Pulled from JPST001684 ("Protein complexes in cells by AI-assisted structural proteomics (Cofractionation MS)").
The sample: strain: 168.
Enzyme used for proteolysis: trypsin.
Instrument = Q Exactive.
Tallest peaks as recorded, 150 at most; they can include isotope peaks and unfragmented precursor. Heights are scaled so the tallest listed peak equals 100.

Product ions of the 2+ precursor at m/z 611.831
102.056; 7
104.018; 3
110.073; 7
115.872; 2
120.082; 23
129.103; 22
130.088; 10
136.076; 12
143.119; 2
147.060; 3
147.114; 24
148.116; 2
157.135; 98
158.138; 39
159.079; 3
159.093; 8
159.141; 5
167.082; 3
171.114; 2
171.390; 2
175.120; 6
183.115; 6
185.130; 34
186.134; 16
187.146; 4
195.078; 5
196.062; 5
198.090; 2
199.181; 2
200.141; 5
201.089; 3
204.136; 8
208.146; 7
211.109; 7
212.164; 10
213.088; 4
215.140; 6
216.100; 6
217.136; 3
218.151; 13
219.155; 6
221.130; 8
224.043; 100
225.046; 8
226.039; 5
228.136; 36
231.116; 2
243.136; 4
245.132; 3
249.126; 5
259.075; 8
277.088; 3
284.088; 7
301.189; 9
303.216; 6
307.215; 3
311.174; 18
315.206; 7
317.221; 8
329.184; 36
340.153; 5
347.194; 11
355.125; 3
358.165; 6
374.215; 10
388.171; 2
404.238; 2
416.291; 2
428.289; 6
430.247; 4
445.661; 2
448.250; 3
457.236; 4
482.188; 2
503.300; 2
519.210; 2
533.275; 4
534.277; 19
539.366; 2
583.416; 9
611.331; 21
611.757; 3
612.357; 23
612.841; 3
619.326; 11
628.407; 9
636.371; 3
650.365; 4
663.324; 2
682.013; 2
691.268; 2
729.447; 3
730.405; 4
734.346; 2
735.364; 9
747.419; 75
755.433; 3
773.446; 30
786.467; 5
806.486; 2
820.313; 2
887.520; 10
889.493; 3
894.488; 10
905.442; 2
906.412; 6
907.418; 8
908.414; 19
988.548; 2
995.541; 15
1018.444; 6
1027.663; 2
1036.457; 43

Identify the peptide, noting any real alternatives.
{"LNTFPFAERK": 0.99}

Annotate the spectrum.
147.114 is y1 +K, 303.216 is y2 +R, 503.300 is y4 +AE, 650.365 is y5 +F, 747.419 is y6 +P, 374.215 is y6(2+), 894.488 is y7 +F, 995.541 is y8 +T, 228.136 is b2 +LN, 329.184 is b3 +T, 129.103 is y1-H2O, 130.088 is y1-NH3, 211.109 is b2-NH3, 311.174 is b3-H2O, 200.141 is a2, 301.189 is a3, 102.056 is imm(E), 120.082 is imm(F), 148.116 is y1 isotope

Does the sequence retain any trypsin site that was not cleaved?
1 (after R9).

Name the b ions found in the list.
b2 and b3.